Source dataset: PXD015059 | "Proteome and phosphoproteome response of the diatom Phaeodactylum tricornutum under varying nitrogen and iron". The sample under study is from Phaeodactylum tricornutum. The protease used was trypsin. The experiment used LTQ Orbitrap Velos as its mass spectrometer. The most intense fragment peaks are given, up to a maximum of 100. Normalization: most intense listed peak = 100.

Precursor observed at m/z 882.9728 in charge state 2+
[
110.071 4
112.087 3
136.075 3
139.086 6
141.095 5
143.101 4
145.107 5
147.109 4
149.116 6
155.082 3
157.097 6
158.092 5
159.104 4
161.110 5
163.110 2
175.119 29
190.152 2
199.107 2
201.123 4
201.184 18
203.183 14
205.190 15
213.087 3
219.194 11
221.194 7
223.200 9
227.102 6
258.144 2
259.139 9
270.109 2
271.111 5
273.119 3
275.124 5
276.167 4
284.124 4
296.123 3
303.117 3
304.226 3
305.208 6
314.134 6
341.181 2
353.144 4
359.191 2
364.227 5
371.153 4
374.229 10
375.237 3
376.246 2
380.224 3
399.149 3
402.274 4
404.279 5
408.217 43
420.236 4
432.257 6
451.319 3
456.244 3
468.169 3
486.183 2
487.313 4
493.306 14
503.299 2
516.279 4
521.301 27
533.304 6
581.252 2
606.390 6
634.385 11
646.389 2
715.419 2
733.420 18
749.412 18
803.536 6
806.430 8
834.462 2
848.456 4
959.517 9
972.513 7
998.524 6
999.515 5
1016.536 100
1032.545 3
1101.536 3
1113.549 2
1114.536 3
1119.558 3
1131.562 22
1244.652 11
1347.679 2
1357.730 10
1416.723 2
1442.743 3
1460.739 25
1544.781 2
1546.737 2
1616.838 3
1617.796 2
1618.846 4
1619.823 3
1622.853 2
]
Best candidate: (+304.21)-CLIDGPESITGVTR (near certain, 99%)
Modified residues: an iTRAQ 8-plex tag on the N-terminus; Calculated monoisotopic mass: 1763.9394 Da; Mass error: -4.8 ppm; Backbone bonds with an ion: 12 of 13; Protein: Large ribosomal subunit protein eL14 domain-containing protein (PTTT1_LOCUS45614, A0A8J9SEM6); Protein positions: 36-49; Observed mass: 1763.931 Da
Fragment matches:
175.119	y1 +R
276.167	y2 +T
375.237	y3 +V
432.257	y4 +G
533.304	y5 +T
646.389	y6 +I
733.420	y7 +S
959.517	y9 +PE
1016.536	y10 +G
1131.562	y11 +D
1244.652	y12 +I
1357.730	y13 +L
408.217	b1 +(+304.21)-C
521.301	b2 +L
634.385	b3 +I
749.412	b4 +D
806.430	b5 +G
1032.545	b7 +PE
1119.558	b8 +S
158.092	y1-NH3
259.139	y2-NH3
516.279	y5-NH3
998.524	y10-H2O
999.515	y10-NH3
1113.549	y11-H2O
1114.536	y11-NH3
503.299	b2-H2O
380.224	a1
493.306	a2
606.390	a3
155.082	internal-GP
157.097	internal-GV
199.107	internal-PE-CO
201.123	internal-SI
227.102	internal-PE
258.144	internal-TGV
270.109	internal-DGP
284.124	internal-GPE
296.123	internal-PES-H2O
314.134	internal-PES
359.191	internal-SITG
371.153	internal-GPES
399.149	internal-DGPE
112.087	Imm-R-NH3